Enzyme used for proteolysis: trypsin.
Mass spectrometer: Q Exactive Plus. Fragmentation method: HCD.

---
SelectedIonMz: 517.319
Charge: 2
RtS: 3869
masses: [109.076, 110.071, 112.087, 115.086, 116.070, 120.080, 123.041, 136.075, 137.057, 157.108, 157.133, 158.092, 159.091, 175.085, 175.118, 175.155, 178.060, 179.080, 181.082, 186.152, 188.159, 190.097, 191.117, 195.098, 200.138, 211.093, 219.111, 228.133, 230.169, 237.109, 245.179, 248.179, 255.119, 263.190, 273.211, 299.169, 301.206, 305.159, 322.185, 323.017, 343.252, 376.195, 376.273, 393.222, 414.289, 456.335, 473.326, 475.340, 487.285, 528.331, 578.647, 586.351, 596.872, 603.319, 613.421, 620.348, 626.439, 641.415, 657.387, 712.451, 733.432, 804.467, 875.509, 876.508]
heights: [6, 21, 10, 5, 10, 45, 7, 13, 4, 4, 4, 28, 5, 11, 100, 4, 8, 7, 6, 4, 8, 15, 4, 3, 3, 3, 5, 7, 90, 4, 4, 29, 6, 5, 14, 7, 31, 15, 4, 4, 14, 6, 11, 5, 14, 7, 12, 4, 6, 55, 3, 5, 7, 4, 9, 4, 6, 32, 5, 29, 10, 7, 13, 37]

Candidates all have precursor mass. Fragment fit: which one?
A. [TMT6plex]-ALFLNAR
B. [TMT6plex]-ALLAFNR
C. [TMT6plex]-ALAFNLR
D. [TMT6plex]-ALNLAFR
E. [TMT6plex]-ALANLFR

(D)

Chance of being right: 99%
Fragment assignments:
m/z 175.118: y1
m/z 230.169: whole tag
m/z 528.331: b3
m/z 120.080: immonium F
m/z 641.415: b4
m/z 301.206: b1
m/z 712.451: b5
m/z 158.092: y1-17
m/z 305.159: y2-17
m/z 414.289: b2
m/z 273.211: a1
m/z 733.432: y6
m/z 112.087: immonium R-17
m/z 613.421: a4
m/z 228.133: LN internal
m/z 299.169: NLA internal
m/z 376.195: y3-17
m/z 219.111: AF internal
m/z 393.222: y3
m/z 322.185: y2
m/z 157.108: y1-18
m/z 191.117: AF-28 internal
m/z 603.319: y5-17
m/z 620.348: y5
m/z 200.138: LN-28 internal